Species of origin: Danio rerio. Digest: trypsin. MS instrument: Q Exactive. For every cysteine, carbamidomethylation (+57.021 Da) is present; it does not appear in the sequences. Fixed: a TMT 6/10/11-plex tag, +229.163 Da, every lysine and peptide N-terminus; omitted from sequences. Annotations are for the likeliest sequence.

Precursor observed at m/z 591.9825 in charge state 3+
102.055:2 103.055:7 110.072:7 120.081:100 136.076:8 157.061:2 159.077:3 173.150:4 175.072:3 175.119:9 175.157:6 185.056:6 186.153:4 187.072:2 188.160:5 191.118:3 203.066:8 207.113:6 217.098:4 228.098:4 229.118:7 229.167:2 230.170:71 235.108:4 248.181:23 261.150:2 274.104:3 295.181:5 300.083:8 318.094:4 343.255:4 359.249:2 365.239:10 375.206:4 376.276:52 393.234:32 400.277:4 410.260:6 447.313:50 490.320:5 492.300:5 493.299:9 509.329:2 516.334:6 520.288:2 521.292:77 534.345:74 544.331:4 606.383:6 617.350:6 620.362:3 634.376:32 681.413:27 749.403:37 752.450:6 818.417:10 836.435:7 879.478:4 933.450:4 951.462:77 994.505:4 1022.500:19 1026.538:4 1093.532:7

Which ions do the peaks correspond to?
* 376.276 = y1
* 447.313 = y2
* 534.345 = y3
* 681.413 = y4
* 752.450 = y5
* 393.234 = b1
* 521.292 = b2
* 634.376 = b3
* 749.403 = b4
* 836.435 = b5
* 951.462 = b6
* 1022.500 = b7
* 1093.532 = b8
* 359.249 = y1-17
* 516.334 = y3-18
* 617.350 = b3-17
* 933.450 = b6-18
* 365.239 = a1
* 493.299 = a2
* 606.383 = a3
* 994.505 = a7
* 159.077 = int(SA)
* 175.072 = int(DS-28)
* 185.056 = int(DS-18)
* 187.072 = int(DA)
* 203.066 = int(DS)
* 207.113 = int(FS-28)
* 217.098 = int(FS-18)
* 229.118 = int(ID)
* 235.108 = int(FS)
* 274.104 = int(SDA)
* 300.083 = int(DSD-18)
* 318.094 = int(DSD)
* 120.081 = imm. F
* 136.076 = imm. Y
* 230.170 = cleaved tag

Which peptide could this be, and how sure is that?
YQIDSDAAFSAK
ID confidence: 99%

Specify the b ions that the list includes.
b1, b2, b3, b4, b5, b6, b7 and b8.

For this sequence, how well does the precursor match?
By calculation the m/z is 591.9856, which means an error of -5.3 ppm.